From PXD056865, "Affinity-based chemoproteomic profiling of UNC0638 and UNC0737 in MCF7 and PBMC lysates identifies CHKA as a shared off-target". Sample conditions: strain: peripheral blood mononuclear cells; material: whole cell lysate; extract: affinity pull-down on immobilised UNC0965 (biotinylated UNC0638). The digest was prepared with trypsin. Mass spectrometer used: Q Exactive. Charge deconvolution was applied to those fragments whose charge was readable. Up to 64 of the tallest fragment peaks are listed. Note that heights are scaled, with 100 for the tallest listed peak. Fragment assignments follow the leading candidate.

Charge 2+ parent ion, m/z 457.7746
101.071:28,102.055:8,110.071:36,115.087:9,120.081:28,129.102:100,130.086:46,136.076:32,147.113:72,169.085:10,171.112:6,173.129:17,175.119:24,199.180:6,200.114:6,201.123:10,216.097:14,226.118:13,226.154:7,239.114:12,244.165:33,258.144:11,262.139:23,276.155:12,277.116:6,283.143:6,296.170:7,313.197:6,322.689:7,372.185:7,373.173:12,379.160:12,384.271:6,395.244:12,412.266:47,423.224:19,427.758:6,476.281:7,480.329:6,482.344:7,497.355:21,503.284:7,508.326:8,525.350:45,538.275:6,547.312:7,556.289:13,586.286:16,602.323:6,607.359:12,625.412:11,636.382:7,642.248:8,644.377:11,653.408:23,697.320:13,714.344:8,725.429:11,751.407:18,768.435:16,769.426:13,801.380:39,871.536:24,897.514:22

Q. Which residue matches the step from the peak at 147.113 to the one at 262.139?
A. A difference of 115.026 is observed; it matches aspartate (D), residue mass 115.027.

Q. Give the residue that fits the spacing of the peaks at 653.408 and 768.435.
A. Taking the difference yields 115.027, in agreement with aspartate (D), residue mass 115.027.

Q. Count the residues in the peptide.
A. 7 residues.

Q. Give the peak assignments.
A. 147.113 is y1 +K, 262.139 is y2 +D, 503.284 is y4 +IQ, 200.114 is b1 +[+43.0058]-R, 313.197 is b2 +L, 412.266 is b3 +V, 525.350 is b4 +I, 653.408 is b5 +Q, 768.435 is b6 +D, 129.102 is y1-H2O, 130.086 is y1-NH3, 372.185 is y3-H2O, 373.173 is y3-NH3, 296.170 is b2-NH3, 395.244 is b3-NH3, 508.326 is b4-NH3, 636.382 is b5-NH3, 751.407 is b6-NH3, 384.271 is a3, 497.355 is a4, 625.412 is a5, 101.071 is imm Q

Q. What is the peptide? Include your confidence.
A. [+43.0058]-RLVIQDK
Match confidence: 90%
Other candidates: none

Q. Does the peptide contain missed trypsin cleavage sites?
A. Number missed: 1, directly after R1.

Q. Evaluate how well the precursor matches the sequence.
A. Theoretical m/z 457.7745; mass error +0.1 ppm.